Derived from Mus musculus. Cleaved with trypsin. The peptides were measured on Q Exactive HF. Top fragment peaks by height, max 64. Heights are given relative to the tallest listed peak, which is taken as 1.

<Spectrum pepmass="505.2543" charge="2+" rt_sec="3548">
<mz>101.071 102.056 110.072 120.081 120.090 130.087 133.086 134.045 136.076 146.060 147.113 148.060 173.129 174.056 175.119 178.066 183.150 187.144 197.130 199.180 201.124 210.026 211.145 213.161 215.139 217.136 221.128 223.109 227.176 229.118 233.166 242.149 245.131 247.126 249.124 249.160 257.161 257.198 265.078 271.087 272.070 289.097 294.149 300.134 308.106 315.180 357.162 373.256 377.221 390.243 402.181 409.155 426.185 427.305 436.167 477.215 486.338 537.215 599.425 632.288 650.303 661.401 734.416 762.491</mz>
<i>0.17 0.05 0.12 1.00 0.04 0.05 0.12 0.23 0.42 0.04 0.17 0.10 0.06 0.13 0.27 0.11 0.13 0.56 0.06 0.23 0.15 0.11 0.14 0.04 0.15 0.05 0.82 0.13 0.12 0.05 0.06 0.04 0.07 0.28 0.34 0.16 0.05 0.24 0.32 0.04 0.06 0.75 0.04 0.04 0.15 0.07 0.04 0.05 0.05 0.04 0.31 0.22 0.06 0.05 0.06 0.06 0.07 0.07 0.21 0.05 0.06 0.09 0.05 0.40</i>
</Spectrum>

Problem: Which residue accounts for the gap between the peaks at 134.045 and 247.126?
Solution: Observed 113.081, residue mass 113.084, matched to leucine or isoleucine (L/I).

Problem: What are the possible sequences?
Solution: TFC(+57.02)QLILD
How sure: confident, 99%

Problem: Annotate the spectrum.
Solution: [(120.08, "immonium F"), (221.13, "a2"), (249.12, "b2"), (402.18, "internal C(+57.02)QL"), (247.13, "y2"), (134.05, "y1"), (409.16, "b3"), (101.07, "immonium Q"), (537.22, "b4"), (650.30, "b5"), (436.17, "internal FC(+57.02)Q"), (229.12, "y2-H2O"), (632.29, "b5-H2O")]

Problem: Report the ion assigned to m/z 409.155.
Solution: The ion b3 gives the peak at m/z 409.155; it corresponds to the first 3 residues (TFC), charge 1+.

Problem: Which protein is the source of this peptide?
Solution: Elongation factor 2 (Eef2, P58252), residues 288 to 295.

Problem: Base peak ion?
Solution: Ion: immonium F. m/z: 120.081. Corresponds to the immonium ion of phenylalanine.

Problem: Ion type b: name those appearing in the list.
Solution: b2, b3, b4 and b5.